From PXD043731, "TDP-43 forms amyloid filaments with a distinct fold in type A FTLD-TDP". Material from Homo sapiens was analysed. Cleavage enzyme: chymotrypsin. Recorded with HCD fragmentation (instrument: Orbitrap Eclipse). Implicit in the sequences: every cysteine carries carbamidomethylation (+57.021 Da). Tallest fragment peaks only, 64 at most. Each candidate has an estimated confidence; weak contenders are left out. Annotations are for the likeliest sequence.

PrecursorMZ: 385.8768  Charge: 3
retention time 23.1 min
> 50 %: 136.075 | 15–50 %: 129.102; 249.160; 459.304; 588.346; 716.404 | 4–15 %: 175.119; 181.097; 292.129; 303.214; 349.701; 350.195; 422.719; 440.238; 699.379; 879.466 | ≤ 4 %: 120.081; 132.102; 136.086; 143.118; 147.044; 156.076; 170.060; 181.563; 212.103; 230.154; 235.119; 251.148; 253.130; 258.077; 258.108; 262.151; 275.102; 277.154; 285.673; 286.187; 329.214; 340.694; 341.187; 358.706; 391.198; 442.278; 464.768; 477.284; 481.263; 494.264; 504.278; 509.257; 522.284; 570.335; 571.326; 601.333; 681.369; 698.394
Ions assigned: 175.119 y1, 303.214 y2, 459.304 y4, 230.154 y4^2, 588.346 y5, 716.404 y6, 358.706 y6^2, 879.466 y7, 440.238 y7^2, 277.154 b2, 286.187 y2-NH3, 442.278 y4-NH3, 570.335 y5-H2O, 285.673 y5-H2O^2, 698.394 y6-H2O, 699.379 y6-NH3, 349.701 y6-H2O^2, 350.195 y6-NH3^2, 249.160 a2, 258.108 internal QE, 292.129 internal YQ, 136.075 immonium Y
Potential peptides:
#1 YIYQEGVKR (almost certain)
PTMs: none
Chemical formula: C53H82N14O15
Calculated monoisotopic mass: 1154.6084 Da
Precursor mass error: +0.1 ppm
Bonds covered: 6 of 8
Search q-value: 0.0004
Protein's organism: Homo sapiens
Peptide ends: one end was not made by the enzyme
Residues the ladder does not order: Y1-I2, G6-V7